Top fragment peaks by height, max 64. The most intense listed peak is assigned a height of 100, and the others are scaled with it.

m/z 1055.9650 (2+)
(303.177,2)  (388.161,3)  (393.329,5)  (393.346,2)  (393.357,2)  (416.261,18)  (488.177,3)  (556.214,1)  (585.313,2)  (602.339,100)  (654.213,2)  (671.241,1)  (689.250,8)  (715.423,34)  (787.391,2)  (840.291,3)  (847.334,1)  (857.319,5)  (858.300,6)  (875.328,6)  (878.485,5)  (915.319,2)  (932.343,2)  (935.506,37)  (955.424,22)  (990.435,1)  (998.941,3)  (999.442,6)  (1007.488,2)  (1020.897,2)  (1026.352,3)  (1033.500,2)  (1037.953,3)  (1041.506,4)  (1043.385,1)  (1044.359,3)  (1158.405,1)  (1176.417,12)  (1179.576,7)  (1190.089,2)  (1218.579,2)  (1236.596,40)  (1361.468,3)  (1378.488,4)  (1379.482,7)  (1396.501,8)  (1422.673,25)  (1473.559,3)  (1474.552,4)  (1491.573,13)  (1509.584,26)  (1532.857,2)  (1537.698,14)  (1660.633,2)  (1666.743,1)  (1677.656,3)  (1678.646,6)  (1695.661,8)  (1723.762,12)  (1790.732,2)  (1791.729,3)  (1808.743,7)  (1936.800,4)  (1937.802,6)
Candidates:
  NSWGEDWGEDGYIWIQR, 0.99
Modified residues: none
Monoisotopic mass: 2109.9181 Da
Precursor mass error: -1.2 ppm
Intensity explained: 92%
Cleavages seen: 15 of 16
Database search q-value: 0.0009
Observed mass: 2109.915 Da
Order not shown by the fragments: E9-D10
Matched peaks:
(303.177,2)(y2)  (388.161,3)(b3)  (393.329,5)(unknown)  (393.346,2)(unknown)  (393.357,2)(unknown)  (416.261,18)(y3)  (488.177,3)(WGED internal)  (556.214,1)(b5-18)  (585.313,2)(y4-17)  (602.339,100)(y4)  (654.213,2)(unknown)  (671.241,1)(b6-18)  (689.250,8)(b6)  (715.423,34)(y5)  (787.391,2)(unknown)  (840.291,3)(unknown)  (847.334,1)(a7)  (857.319,5)(b7-18)  (858.300,6)(b7-17)  (875.328,6)(b7)  (878.485,5)(y6)  (915.319,2)(b8-17)  (932.343,2)(b8)  (935.506,37)(y7)  (955.424,22)(y15(2+))  (990.435,1)(y16-17(2+))  (998.941,3)(y16(2+))  (999.442,6)(y16(2+) 13C)  (1007.488,2)(unknown)  (1020.897,2)(unknown)  (1026.352,3)(unknown)  (1033.500,2)(y8-17)  (1037.953,3)(unknown)  (1041.506,4)(unknown)  (1043.385,1)(b9-18)  (1044.359,3)(b9-17)  (1158.405,1)(b10-18)  (1176.417,12)(b10)  (1179.576,7)(y9)  (1190.089,2)(unknown)  (1218.579,2)(y10-18)  (1236.596,40)(y10)  (1361.468,3)(unknown)  (1378.488,4)(b12-18)  (1379.482,7)(b12-17)  (1396.501,8)(b12)  (1422.673,25)(y11)  (1473.559,3)(unknown)  (1474.552,4)(unknown)  (1491.573,13)(b13-18)  (1509.584,26)(b13)  (1532.857,2)(unknown)  (1537.698,14)(y12)  (1660.633,2)(unknown)  (1666.743,1)(y13)  (1677.656,3)(b14-18)  (1678.646,6)(b14-17)  (1695.661,8)(b14)  (1723.762,12)(y14)  (1790.732,2)(b15-18)  (1791.729,3)(b15-17)  (1808.743,7)(b15)  (1936.800,4)(b16)  (1937.802,6)(b16 13C)

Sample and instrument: Cleavage enzyme: trypsin. Spectra were recorded on LTQ Orbitrap using CID fragmentation.